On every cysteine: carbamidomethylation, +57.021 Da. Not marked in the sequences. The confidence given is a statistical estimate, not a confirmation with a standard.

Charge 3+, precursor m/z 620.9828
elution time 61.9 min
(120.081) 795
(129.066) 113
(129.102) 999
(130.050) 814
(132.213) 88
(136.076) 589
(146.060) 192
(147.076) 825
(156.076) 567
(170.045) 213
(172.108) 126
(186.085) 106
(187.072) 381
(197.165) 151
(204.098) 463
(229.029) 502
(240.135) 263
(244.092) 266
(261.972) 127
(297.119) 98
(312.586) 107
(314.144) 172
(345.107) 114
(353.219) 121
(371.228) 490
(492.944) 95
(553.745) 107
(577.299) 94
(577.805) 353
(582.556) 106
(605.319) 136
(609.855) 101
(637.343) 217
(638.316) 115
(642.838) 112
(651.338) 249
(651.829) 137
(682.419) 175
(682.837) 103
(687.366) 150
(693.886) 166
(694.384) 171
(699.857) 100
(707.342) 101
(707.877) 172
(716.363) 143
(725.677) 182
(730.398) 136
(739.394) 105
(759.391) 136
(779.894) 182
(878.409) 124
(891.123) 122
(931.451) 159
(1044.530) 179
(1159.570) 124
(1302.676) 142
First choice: KELPTLKDNDFINEGQ
How sure: 90%
Formula: C81H129N21O29; Monoisotopic mass: 1859.9265 Da; Bond coverage: 7 of 15; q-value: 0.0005; Source protein: Phosphatidylinositol 5-phosphate 4-kinase type-2 alpha (PIP4K2A, P48426); Protein's organism: Homo sapiens; Observed mass: 1859.927 Da; Order not fixed by the main ion series: K1-L3, P4-L6, K7-D10, N13-E14
Labelled peaks: {"147.076": "y1", "204.098": "y2", "371.228": "b3", "682.419": "b6", "577.805": "b10²⁺", "651.338": "b11²⁺", "707.877": "b12²⁺", "129.066": "y1-H2O", "130.050": "y1-NH3", "186.085": "y2-H2O", "187.072": "y2-NH3", "240.135": "b2-H2O", "353.219": "b3-H2O", "120.081": "Imm-F"}

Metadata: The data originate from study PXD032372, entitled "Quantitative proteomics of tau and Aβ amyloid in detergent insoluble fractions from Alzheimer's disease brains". The biological material was derived from Homo sapiens. The sample: material: frontal cortex; clinical group: Alzheimer's disease. The digesting enzyme was Lys-N. How were the spectra acquired? On Orbitrap Eclipse, using HCD.